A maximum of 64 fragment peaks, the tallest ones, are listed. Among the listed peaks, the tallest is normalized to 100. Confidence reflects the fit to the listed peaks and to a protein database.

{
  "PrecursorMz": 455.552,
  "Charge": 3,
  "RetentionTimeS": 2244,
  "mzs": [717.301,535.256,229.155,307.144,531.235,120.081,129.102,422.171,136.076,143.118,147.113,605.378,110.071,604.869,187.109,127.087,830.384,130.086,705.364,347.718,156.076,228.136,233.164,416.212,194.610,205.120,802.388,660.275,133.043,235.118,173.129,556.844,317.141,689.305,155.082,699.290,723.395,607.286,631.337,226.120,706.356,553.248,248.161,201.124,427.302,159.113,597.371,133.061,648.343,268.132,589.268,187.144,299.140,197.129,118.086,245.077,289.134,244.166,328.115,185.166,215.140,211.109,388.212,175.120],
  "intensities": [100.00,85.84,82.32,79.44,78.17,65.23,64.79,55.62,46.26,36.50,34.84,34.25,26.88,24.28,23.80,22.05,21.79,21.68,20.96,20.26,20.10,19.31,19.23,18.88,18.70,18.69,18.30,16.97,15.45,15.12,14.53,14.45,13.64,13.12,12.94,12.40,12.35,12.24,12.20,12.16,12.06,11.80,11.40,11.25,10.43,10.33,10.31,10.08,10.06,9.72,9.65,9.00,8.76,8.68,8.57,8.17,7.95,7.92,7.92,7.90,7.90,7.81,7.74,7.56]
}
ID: RC(+57.02)VDEGLLDC(+57.02)K [0.90]
Monoisotopic mass: 1363.6224 Da; Explained intensity: 48%; Bond coverage: 9 of 10; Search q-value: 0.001; Species: Danio rerio; Observed mass: 1363.634 Da; Order not shown by the fragments: R1-C2
Fragment annotation: 129.10: y1-H2O+, 130.09: y1-NH3+, 133.04: immonium C(cam), 147.11: y1+, 268.13: y4++, 289.13: y2-H2O+, 307.14: y2+, 317.14: b2+, 388.21: a3+, 416.21: b3+, 422.17: y3+, 531.24: b4+, 535.26: y4+, 648.34: y5+, 660.28: b5+, 689.31: a6+, 699.29: b6-H2O+, 705.36: y6+, 717.30: b6+, 802.39: a7+, 830.38: b7+

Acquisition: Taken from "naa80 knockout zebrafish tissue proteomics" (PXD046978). Biological source: Danio rerio. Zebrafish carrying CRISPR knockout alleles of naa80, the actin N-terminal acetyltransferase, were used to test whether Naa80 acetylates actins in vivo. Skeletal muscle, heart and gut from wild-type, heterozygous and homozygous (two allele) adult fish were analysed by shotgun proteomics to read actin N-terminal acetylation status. The sample: material: gut; genotype: wild type. Proteolytic enzyme: trypsin. Acquired on Orbitrap Exploris 480 with HCD.